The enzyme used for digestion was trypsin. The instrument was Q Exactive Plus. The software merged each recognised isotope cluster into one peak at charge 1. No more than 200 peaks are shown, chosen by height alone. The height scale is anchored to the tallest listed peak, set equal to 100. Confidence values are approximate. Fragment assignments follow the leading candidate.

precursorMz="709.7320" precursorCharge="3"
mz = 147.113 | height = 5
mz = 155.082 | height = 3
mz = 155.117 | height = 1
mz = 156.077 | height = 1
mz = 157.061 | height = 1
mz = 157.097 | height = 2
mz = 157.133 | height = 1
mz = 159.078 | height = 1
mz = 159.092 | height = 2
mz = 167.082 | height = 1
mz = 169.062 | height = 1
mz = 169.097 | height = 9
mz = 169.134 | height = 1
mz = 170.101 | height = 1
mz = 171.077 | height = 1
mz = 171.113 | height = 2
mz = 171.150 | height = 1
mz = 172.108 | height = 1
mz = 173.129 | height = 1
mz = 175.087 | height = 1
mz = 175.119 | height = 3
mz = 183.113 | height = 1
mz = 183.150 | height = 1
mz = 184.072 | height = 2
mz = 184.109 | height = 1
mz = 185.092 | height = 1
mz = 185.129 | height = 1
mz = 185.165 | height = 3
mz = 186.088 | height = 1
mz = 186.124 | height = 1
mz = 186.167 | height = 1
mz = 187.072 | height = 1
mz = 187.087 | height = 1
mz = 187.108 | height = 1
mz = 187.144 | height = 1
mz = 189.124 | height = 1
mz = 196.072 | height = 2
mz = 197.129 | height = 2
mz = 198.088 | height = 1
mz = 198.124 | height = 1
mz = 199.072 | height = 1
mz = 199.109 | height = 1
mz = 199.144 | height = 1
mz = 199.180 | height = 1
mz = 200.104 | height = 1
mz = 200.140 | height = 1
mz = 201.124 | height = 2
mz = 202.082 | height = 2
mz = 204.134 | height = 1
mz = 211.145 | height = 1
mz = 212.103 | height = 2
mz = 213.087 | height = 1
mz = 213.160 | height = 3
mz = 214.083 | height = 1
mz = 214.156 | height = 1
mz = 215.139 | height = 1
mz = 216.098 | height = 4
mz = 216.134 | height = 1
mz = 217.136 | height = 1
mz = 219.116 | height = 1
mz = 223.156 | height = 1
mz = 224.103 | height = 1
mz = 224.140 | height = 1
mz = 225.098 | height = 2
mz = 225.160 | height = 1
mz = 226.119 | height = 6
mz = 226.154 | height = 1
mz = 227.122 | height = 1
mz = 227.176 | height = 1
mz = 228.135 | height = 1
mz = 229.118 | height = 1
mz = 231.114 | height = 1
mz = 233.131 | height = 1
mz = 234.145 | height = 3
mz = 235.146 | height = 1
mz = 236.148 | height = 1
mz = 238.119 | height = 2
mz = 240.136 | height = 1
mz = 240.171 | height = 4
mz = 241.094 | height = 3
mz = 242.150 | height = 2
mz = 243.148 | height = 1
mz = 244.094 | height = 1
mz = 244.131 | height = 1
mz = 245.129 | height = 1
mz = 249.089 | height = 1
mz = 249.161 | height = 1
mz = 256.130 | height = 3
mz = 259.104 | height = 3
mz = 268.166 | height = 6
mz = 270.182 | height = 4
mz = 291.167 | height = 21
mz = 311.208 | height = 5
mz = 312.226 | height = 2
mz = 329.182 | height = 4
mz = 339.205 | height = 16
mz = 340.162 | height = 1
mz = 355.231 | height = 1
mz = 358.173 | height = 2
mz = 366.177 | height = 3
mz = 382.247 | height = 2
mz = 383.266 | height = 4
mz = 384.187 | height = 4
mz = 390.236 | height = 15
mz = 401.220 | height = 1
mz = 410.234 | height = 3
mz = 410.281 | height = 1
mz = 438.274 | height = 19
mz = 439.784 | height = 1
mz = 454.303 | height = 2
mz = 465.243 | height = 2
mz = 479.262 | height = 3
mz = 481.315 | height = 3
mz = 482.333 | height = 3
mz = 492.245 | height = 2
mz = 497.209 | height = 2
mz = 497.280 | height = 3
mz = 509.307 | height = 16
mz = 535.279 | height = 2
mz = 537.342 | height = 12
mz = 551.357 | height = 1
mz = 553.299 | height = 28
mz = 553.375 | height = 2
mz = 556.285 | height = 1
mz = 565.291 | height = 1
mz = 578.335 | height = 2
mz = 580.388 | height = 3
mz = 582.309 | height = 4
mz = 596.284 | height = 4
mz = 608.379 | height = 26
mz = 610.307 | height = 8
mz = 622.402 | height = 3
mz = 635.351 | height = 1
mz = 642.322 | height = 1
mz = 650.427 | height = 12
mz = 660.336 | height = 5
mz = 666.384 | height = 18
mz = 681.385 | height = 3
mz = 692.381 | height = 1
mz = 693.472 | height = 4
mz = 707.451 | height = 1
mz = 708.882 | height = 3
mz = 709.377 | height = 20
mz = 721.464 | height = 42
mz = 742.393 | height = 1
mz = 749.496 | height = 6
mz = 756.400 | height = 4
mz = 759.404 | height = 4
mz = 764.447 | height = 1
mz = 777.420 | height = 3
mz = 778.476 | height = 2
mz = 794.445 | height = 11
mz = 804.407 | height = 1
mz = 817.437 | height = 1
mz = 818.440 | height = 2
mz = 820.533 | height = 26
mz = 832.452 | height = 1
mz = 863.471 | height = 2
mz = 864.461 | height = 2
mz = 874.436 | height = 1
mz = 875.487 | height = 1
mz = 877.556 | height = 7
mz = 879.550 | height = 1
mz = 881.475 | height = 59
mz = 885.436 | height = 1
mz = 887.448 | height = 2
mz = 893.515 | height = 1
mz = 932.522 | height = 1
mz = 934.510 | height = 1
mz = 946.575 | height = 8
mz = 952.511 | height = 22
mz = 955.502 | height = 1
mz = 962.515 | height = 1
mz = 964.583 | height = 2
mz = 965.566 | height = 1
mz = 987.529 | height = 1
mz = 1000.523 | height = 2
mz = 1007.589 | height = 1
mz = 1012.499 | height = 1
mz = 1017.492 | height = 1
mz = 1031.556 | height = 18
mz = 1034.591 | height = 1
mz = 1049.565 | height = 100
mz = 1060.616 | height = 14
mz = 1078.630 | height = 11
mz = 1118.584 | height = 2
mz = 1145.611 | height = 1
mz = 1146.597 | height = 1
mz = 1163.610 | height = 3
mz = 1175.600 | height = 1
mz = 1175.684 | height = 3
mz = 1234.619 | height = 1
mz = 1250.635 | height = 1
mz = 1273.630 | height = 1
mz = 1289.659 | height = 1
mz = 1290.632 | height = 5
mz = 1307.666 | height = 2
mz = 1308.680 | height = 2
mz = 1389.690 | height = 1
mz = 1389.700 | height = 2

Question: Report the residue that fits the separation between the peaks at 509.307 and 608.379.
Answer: The peaks are 99.072 apart, matching valine (V) with residue mass 99.068.

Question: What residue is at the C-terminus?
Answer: K, that is, lysine.

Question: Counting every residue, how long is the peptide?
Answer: Its length is 22 residues.

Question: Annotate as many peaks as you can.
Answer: 147.11 y1, 155.08 internal-PG, 157.10 internal-VG, 157.13 internal-LA-CO, 159.08 internal-AS, 169.10 b2, 170.10 b2 isotope, 171.11 internal-GL, 171.15 internal-VV-CO, 184.07 internal-SN-H2O, 184.11 internal-NP-CO, 185.13 internal-LA, 185.17 internal-VL-CO, 186.17 internal-VL-CO isotope, 187.11 y4-NH3++, 198.09 internal-SQ-H2O, 198.12 a3, 199.14 internal-VV, 202.08 internal-SN, 212.10 internal-NP, 213.16 internal-VL, 214.16 internal-QI-CO, 216.10 internal-SQ, 216.13 y2-H2O, 226.12 b3, 227.12 b3 isotope, 234.15 y2, 235.15 y2 isotope, 236.15 y2 2nd isotope, 238.12 internal-PAS-H2O, 241.09 internal-GSN-H2O, 242.15 internal-QI, 244.13 internal-VGS, 256.13 internal-PAS, 259.10 internal-GSN, 268.17 internal-PGL, 270.18 internal-AVV, 291.17 y3, 311.21 a4, 329.18 internal-SQI, 339.21 b4, 358.17 internal-VGSN, 383.27 internal-LAVV, 384.19 internal-PASQ, 390.24 y4, 438.27 internal-PGLAV, 481.32 a6, 492.25 internal-SQIY, 509.31 b6, 537.34 internal-PGLAVV, 553.30 y5, 582.31 y11++, 608.38 b7, 660.34 internal-PASQIY, 666.38 y6, 693.47 a8, 721.46 b8, 777.42 y7-NH3, 794.45 y7, 820.53 b9, 863.47 y8-H2O, 877.56 b10, 881.48 y8, 934.51 y9-H2O, 946.58 b11-H2O, 952.51 y9, 964.58 b11, 1031.56 y10-H2O, 1049.57 y10, 1060.62 b12-H2O, 1078.63 b12, 1145.61 y11-H2O, 1163.61 y11, 1175.68 b13, 1250.64 y12, 1289.66 y13-H2O, 1290.63 y13-NH3, 1307.67 y13, 1308.68 y13 isotope, 1389.70 y14-NH3

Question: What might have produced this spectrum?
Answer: APGLAVVLVGSNPASQIYVGSK
Estimated probability: 0.99

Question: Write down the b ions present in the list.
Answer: b2, b3, b4, b6, b7, b8, b9, b10, b11, b12 and b13.

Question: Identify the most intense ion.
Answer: m/z 1049.565 = y10; the last 10 residues (PASQIYVGSK), charge 1+.

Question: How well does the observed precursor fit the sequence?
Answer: Theory gives m/z 709.7318; the error is then +0.3 ppm.